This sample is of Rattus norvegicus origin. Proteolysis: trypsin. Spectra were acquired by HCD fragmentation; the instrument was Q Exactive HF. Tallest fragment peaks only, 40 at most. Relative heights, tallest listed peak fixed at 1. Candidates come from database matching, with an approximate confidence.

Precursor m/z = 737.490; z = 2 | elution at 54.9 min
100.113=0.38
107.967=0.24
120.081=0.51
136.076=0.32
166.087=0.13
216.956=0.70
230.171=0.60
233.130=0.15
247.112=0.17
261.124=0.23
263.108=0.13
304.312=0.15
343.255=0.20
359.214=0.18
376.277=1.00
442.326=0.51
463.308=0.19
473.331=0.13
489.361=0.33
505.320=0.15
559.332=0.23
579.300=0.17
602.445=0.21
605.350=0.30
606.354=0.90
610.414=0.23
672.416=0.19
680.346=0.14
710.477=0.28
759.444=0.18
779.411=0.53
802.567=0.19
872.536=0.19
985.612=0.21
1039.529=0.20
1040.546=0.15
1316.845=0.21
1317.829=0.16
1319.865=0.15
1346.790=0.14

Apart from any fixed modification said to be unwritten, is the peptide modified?
Yes. To be listed: a TMT 6/10/11-plex tag on the N-terminus and a TMT 6/10/11-plex tag on K9.

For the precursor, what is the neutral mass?
1472.965 Da, calculated as (m/z − 1.00728) × 2.

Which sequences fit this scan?
[TMT6plex]-ESILSLLIK[TMT6plex] (prob. 99%)

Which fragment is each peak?
230.171 (intact tag); 359.214 (b1); 376.277 (y1); 489.361 (y2); 559.332 (b3); 602.445 (y3); 672.416 (b4); 759.444 (b5); 802.567 (y5); 872.536 (b6); 985.612 (b7)

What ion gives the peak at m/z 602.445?
What appears at m/z 602.445 is y3, namely the last 3 residues (LIK), charge 1+.